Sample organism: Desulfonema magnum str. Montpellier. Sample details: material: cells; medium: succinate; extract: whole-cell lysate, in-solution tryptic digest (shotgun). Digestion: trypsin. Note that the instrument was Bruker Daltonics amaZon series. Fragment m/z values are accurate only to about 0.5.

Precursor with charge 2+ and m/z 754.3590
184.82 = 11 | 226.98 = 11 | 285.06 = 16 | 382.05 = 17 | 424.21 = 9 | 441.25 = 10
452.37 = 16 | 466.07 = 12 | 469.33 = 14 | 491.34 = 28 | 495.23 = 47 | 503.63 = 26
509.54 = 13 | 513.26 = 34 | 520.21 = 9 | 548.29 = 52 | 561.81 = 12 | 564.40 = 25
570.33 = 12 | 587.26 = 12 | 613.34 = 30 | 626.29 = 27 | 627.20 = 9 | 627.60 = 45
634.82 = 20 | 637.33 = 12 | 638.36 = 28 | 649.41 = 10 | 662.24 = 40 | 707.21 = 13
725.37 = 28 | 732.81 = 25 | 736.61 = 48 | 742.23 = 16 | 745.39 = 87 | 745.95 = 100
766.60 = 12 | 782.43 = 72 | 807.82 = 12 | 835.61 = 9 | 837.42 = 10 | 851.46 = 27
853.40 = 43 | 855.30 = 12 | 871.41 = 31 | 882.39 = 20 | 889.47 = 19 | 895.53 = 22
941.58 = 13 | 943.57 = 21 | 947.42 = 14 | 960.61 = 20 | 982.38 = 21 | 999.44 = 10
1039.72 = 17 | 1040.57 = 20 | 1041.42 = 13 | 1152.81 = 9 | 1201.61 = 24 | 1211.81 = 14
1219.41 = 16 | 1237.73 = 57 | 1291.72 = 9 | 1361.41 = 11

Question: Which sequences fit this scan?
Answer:
1. ALNGLGESFAGSDAAK | 99%

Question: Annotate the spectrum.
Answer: parent-H2O²⁺ at 745.39 | y6 at 548.29 | y9 at 853.40 | y14²⁺ at 662.24 | b9-H2O at 871.41 | y5 at 491.34 | b7-NH3 at 638.36 | b8-NH3 at 725.37 | b13-H2O at 1201.61 | b10-NH3 at 943.57 | y10 at 982.38 | b10 at 960.61 | b9 at 889.47 | y11 at 1039.72 | b5-NH3 at 452.37 | b8 at 742.23 | b13 at 1219.41 | b5 at 469.33 | y8 at 766.60 | b7-H2O at 637.33 | a5 at 441.25 | b11-H2O at 999.44 | y12 at 1152.81 | y11²⁺ at 520.21

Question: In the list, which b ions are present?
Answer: b5, b8, b9, b10 and b13.

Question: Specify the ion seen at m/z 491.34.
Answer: The identity of the m/z 491.34 peak is y5: the last 5 residues (SDAAK), charge 1+.

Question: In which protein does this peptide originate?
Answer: AprA (aprA, A6YCU3), residues 296 to 311; the same sequence is also encoded elsewhere (other genes: 1).

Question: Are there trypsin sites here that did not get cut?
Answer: The peptide contains none.